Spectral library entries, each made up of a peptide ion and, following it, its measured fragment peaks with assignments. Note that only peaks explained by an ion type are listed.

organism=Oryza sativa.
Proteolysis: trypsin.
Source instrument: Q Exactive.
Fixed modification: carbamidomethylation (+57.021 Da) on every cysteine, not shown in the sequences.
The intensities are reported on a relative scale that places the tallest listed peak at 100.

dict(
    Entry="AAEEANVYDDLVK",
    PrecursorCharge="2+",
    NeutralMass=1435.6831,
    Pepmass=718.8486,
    ions=[(102.055,21,"E immonium"),(115.087,55,"a2+"),(129.102,9,"y1-H2O+"),(130.086,12,"y1-NH3+"),(136.076,19,"Y immonium"),(143.081,100,"b2+"),(147.113,29,"y1+"),(246.180,14,"y2+"),(272.124,22,"b3+"),(359.266,10,"y3+"),(401.170,13,"b4+"),(426.235,14,"y7++"),(752.379,47,"y6+"),(965.488,13,"y8+"),(1036.523,17,"y9+")]
)
How sure: firm, 99%

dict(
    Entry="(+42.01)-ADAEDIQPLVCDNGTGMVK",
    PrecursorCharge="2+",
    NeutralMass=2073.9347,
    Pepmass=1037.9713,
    ions=[(101.071,4,"Q immonium"),(129.103,5,"y1-H2O+"),(147.113,5,"y1+"),(159.076,5,"int. GT"),(187.071,6,"int. DA"),(201.088,11,"a2+"),(229.082,27,"b2+"),(245.076,7,"int. ED"),(272.124,21,"a3+"),(298.105,7,"int. DAE-H2O"),(300.119,100,"b3+"),(316.114,38,"int. DAE"),(411.152,5,"b4-H2O+"),(429.160,35,"b4+"),(431.139,55,"int. DAED"),(434.243,7,"y4+"),(544.187,35,"b5+"),(821.380,8,"y8+"),(981.418,32,"y9+"),(1080.490,7,"y10+"),(1290.619,71,"y12+"),(1401.645,23,"y13-NH3+")]
)
How sure: firm, 99%